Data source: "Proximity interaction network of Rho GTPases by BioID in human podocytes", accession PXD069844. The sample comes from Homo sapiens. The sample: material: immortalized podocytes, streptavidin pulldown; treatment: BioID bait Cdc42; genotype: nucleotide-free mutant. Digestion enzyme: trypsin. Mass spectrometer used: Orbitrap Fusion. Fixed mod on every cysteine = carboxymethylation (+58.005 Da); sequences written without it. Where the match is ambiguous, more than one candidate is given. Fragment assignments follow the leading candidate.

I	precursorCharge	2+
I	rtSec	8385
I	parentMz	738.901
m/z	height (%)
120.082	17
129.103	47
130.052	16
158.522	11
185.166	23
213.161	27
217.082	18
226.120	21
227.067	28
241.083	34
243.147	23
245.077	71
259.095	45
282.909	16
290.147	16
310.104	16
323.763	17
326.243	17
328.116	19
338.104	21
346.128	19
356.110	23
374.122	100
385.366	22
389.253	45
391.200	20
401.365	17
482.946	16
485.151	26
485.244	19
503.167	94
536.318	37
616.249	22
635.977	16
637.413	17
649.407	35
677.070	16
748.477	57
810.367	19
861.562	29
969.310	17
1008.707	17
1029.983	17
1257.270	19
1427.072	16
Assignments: 389.253 (y3 +NKK) | 536.318 (y4 +F) | 649.407 (y5 +I) | 748.477 (y6 +V) | 861.562 (y7 +L) | 245.077 (b2 +(fo)-SE) | 374.122 (b3 +E) | 503.167 (b4 +E) | 616.249 (b5 +L) | 129.103 (y1-H2O) | 227.067 (b2-H2O) | 356.110 (b3-H2O) | 485.151 (b4-H2O) | 217.082 (a2) | 346.128 (a3) | 185.166 (int LV-CO) | 213.161 (int LV) | 241.083 (int EE-H2O) | 243.147 (int NK) | 259.095 (int EE) | 120.082 (immonium F)
Peptide call: (fo)-SEEELLVIFNKK 0.70 / S(fo)EEELLVIFNKK 0.15
Protein's organism: Homo sapiens
Measured neutral mass: 1475.787 Da